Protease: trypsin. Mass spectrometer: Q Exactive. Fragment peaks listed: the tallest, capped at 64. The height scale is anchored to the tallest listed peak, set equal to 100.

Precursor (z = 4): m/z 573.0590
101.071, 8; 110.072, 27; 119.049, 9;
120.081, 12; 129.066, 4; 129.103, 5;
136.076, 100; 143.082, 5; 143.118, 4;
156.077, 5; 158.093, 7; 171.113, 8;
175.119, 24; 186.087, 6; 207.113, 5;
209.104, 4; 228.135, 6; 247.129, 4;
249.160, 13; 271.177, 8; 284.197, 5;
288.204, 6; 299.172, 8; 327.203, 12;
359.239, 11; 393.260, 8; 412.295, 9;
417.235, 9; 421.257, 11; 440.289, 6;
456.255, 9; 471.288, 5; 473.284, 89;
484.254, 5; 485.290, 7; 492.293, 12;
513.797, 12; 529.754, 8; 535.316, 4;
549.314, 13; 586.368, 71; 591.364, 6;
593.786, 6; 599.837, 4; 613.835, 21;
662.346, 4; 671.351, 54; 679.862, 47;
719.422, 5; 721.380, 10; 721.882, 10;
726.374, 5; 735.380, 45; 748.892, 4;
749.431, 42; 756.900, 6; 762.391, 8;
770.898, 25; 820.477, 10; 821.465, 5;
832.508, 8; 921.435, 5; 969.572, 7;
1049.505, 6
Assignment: LGLHAVQLHGAEDQAYINALR
Confidence in the match: 0.99
Modified residues: none | Formula: C101H161N31O30 | Monoisotopic mass: 2288.2026 Da | Intensity explained: 76% | Bonds covered: 19 of 20 | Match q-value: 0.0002 | Order taken from the database: L1-G2
Labelled peaks: 175.119 [y1 +R]; 288.204 [y2 +L]; 359.239 [y3 +A]; 473.284 [y4 +N]; 586.368 [y5 +I]; 749.431 [y6 +Y]; 820.477 [y7 +A]; 171.113 [b2 +LG]; 284.197 [b3 +L]; 421.257 [b4 +H]; 492.293 [b5 +A]; 591.364 [b6 +V]; 719.422 [b7 +Q]; 832.508 [b8 +L]; 969.572 [b9 +H]; 485.290 [b9^2+]; 513.797 [b10^2+ +G]; 549.314 [b11^2+ +A]; 613.835 [b12^2+ +E]; 671.351 [b13^2+ +D]; 735.380 [b14^2+ +Q]; 770.898 [b15^2+ +A]; 158.093 [y1-NH3]; 271.177 [y2-NH3]; 456.255 [y4-NH3]; 662.346 [b13-H2O^2+]; 726.374 [b14-H2O^2+]; 762.391 [b15-NH3^2+]; 143.118 [a2]; 393.260 [a4]; 129.066 [internal-GA]; 186.087 [internal-NA]; 209.104 [internal-HA]; 228.135 [internal-VQ]; 299.172 [internal-AVQ]; 101.071 [imm(Q)]; 110.072 [imm(H)]; 136.076 [imm(Y)]